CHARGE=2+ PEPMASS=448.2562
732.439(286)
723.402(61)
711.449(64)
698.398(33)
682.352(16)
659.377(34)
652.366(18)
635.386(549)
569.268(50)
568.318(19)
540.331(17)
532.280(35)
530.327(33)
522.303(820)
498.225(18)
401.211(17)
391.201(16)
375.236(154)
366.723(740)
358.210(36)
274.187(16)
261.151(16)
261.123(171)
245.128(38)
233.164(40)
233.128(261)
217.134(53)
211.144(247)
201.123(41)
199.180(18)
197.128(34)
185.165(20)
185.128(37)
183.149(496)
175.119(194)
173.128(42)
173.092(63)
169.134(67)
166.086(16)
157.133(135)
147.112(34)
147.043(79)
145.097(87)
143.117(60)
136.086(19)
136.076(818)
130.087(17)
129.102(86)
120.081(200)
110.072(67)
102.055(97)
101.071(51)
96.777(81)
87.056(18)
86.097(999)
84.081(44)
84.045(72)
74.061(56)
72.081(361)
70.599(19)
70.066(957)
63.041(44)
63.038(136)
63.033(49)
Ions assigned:
70.066 immonium P
72.081 immonium V
74.061 immonium T
86.097 immonium L/I
120.081 immonium F
136.076 immonium Y
173.128 int(TV-28)
175.119 y1
183.149 int(PI-28)
201.123 int(TV)
211.144 int(PI)
233.128 a2
261.123 b2
274.187 y2
358.210 y3-17
366.723 y6(2+)
375.236 y3
522.303 y4
635.386 y5
732.439 y6
Matches:
1. YPIFTVR (90%)
2. YPLFTVR (5%)
Formula: C44H66N10O10 | Calculated mass: 894.4963 Da | Mass error: +1.7 ppm | Backbone bonds with an ion: 6 of 6 | Precursor neutral mass: 894.498 Da

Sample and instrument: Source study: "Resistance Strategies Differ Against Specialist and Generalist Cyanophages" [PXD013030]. Sample details: organism: Synechococcus; treatment: cyanophage infection. Enzyme used for proteolysis: trypsin. The fragmentation method was HCD, and the measurements were made on Q Exactive.